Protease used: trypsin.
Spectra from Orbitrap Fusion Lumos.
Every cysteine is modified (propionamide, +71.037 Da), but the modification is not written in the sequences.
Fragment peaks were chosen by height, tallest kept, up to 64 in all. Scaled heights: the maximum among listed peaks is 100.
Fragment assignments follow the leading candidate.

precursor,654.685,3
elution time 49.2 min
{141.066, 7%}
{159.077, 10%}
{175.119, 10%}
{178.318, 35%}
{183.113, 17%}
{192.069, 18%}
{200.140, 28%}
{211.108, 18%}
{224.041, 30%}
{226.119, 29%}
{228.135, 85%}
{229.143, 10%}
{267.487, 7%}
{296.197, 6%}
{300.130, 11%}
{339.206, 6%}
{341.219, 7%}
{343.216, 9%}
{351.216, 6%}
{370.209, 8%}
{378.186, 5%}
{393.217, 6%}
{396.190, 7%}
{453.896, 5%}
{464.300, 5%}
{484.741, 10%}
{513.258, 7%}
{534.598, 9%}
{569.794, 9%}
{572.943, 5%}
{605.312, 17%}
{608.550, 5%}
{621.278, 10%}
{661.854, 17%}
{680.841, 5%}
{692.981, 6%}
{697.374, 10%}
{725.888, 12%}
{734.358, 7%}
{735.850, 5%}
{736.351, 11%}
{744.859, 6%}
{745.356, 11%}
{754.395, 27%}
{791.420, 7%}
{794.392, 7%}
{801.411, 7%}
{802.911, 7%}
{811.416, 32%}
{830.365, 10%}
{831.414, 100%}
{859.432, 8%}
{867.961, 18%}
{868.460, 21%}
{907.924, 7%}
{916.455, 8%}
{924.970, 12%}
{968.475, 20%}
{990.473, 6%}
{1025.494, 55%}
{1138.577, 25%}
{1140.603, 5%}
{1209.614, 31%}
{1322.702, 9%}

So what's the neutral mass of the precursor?
Using (m/z − 1.00728) × 3, the mass is 1961.033 Da.

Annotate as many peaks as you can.
831.414 (y8), 228.135 (b2), 1025.494 (y10), 811.416 (y17++), 1209.614 (y12), 200.140 (a2), 754.395 (y16++), 1138.577 (y11), 868.460 (y18++ isotope), 968.475 (y9), 211.108 (b2-NH3), 867.961 (y18++), 605.312 (y12++), 661.854 (y13++), 725.888 (y15++), 300.130 (internal-NGGA), 175.119 (y1), 697.374 (y14++), 621.278 (y6), 484.741 (y9++), 569.794 (y11++), 1322.702 (y13), 734.358 (y7), 341.219 (b3)

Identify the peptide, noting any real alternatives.
- INLNGGAIALGHPLGCSGAR (very high, 99%)

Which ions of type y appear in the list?
y1, y6, y7, y8, y9, y10, y11, y12, y13, y14, y15, y16, y17 and y18.

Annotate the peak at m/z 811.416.
Ion: y17++. m/z: 811.416. Corresponds to the last 17 residues (NGGAIALGHPLGCSGAR), charge 2+.

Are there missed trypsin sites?
No missed cleavages.

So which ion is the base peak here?
That's y8 at m/z 831.414, in other words the last 8 residues (PLGCSGAR), charge 1+.